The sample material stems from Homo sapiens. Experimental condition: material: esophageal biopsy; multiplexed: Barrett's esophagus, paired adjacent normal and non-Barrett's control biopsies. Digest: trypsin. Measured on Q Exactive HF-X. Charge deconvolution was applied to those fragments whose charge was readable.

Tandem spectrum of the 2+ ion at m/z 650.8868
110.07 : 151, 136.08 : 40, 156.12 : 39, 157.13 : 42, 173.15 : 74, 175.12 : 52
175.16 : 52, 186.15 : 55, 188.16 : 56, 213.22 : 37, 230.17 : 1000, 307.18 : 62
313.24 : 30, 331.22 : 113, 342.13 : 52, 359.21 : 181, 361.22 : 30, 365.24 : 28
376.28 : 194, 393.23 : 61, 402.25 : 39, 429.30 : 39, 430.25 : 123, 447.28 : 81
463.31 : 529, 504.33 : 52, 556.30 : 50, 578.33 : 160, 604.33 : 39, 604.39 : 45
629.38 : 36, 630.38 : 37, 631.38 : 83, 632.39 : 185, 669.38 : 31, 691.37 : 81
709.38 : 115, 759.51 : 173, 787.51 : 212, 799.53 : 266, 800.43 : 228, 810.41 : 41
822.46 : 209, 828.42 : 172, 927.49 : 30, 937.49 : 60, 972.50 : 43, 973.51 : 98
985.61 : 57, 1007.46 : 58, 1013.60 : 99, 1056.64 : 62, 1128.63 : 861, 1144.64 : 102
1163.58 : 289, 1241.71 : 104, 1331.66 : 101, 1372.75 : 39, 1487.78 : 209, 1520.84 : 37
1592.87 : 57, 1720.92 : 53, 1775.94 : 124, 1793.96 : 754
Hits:
- [TMT6plex]-YYLQGAK[TMT6plex]	90%
Calculated monoisotopic mass: 1299.7593 Da
Precursor mass error: -0.2 ppm
Bonds covered: 5 of 6
Order not fixed by the main ion series: G5-A6
Ion assignments: 376.28 (y1 +K[TMT6plex]), 504.33 (y3 +GA), 632.39 (y4 +Q), 393.23 (b1 +[TMT6plex]-Y), 556.30 (b2 +Y), 669.38 (b3 +L), 429.30 (y2-H2O), 365.24 (a1), 136.08 (immonium Y), 230.17 (cleaved tag)